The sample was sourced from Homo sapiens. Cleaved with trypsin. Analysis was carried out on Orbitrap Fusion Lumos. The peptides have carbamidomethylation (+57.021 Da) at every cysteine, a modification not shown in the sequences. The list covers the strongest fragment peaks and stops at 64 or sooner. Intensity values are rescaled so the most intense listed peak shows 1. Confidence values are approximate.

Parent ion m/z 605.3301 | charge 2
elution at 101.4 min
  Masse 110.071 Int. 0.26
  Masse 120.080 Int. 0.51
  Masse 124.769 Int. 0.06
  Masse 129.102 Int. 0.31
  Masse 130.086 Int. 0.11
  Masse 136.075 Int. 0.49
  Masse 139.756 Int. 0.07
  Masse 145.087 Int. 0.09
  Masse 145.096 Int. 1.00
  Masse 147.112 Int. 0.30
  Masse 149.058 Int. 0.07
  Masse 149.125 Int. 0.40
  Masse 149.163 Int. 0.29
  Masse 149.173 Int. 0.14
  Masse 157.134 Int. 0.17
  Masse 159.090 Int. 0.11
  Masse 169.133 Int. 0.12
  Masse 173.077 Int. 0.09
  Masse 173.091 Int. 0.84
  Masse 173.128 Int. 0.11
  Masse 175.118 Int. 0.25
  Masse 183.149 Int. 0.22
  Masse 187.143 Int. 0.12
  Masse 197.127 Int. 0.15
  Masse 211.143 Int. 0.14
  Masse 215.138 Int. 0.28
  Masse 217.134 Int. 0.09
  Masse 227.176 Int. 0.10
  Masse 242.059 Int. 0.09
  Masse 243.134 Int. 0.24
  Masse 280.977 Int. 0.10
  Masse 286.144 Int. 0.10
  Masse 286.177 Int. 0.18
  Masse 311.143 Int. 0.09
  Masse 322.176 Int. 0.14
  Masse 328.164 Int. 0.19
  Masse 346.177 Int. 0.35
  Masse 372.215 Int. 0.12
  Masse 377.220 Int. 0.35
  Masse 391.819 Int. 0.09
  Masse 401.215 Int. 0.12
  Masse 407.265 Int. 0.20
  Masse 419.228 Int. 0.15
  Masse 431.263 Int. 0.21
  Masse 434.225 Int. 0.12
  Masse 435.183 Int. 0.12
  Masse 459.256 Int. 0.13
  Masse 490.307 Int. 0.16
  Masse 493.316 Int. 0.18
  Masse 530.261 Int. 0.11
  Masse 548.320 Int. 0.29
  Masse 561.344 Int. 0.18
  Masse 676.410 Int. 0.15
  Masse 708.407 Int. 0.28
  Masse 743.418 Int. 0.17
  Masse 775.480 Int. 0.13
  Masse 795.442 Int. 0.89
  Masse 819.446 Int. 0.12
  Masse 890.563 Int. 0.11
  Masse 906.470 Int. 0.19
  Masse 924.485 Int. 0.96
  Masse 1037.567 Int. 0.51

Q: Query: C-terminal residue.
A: Residue: lysine (K).

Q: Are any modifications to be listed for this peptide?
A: Modifications to report: none.

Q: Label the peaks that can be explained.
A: 145.096 [a2], 924.485 [y8], 795.442 [y7], 173.091 [b2], 120.080 [imm(F)], 1037.567 [y9], 377.220 [y3], 129.102 [y1-H2O], 147.112 [y1], 215.138 [internal IE-CO], 708.407 [y6], 243.134 [internal IE], 906.470 [y8-H2O], 561.344 [y5], 286.177 [b3], 490.307 [y4], 419.228 [internal SFAL], 435.183 [internal ESFA], 130.086 [y1-NH3]

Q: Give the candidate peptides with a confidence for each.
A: TAIESFALMVK
Probability correct: 99%

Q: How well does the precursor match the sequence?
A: The calculated m/z equals 605.3310; accordingly, the error equals -1.5 ppm.

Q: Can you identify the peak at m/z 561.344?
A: m/z 561.344 is assigned as y5, that is, the last 5 residues (ALMVK), charge 1+.